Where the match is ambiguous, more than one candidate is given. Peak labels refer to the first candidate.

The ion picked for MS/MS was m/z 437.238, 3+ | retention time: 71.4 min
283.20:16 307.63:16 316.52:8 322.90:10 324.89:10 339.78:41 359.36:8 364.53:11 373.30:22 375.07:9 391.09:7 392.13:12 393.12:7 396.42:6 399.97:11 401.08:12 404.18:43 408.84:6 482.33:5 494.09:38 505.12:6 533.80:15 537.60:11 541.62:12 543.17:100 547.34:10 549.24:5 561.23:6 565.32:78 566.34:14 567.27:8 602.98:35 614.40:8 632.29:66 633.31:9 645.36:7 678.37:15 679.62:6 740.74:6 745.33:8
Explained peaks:
283.20	y5^2+
307.63	b6-18^2+
316.52	b6^2+
339.78	y6^2+
373.30	b7^2+
375.07	y7^2+
533.80	y10^2+
543.17	b5-18
547.34	y5-18
561.23	b5
565.32	y5
566.34	y5 isotope
602.98	b11^2+
632.29	b6
633.31	b6 isotope
678.37	y6
745.33	b7
Potential peptides:
1) DKSETAIFKIAS [0.99]
Modifications: none | Molecular formula: C58H96N14O20 | Calculated mass: 1308.6925 Da | Bond coverage: 5 of 11 | Source protein: 40 kDa peptidyl-prolyl cis-trans isomerase (wis2, Q11004) | Protein positions: 194-205 | Taxon: Schizosaccharomyces pombe | Observed mass: 1308.692 Da

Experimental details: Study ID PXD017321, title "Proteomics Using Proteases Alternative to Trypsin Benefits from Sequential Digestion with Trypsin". In terms of species, the sample is from Schizosaccharomyces pombe OY26. Sample details: strain: oy26; material: whole cell lysate; extract: in-gel digest with AspN. The sample was digested using Asp-N. Acquired on LTQ Orbitrap Elite with CID. Fragment masses are of low resolution, good to about 0.5 m/z.